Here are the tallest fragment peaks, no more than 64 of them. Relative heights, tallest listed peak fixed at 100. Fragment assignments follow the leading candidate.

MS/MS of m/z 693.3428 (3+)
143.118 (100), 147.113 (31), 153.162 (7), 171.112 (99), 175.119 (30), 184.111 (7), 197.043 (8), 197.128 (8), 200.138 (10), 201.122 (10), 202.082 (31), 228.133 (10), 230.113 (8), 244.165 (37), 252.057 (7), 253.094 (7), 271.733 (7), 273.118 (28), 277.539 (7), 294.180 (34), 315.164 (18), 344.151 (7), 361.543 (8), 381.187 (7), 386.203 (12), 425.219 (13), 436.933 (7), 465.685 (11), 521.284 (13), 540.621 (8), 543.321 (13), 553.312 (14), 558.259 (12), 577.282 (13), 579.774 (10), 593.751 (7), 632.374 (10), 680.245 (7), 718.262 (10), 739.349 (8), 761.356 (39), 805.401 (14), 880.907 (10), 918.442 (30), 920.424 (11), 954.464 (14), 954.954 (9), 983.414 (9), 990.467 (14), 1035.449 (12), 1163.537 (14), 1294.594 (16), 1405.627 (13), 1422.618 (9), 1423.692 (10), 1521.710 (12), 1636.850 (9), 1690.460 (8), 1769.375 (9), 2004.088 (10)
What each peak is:
y1: 147.113
y2: 294.180
y3: 425.219
y4: 553.312
y6: 805.401
y7: 920.424
y8: 1035.449
y9: 1163.537
y10: 1294.594
y11: 1422.618
y12: 1521.710
y12^2: 761.356
y15^2: 918.442
b2: 171.112
y11-NH3: 1405.627
a2: 143.118
internal NI-CO: 200.138
internal SN: 202.082
internal NI: 228.133
internal AAS: 230.113
internal DH: 253.094
internal ASN: 273.118
internal SNI: 315.164
internal HDK: 381.187
internal ASNI: 386.203
Peptide: VAASNIVQMKDDHDKMFK via the M+1 peak
Estimated probability: 90%
Molecular formula: C89H145N25O28S2 | Order not shown by the fragments: V1-A2, S4-I6, H13-D14

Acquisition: Taxon: Homo sapiens. Sample details: clinical group: rheumatoid arthritis; material: CD8+ T cells; treatment: tocilizumab; time: 4 months; method: LC-MS/MS Q Exactive. The proteins underwent trypsin digestion. Fragmentation was done with HCD.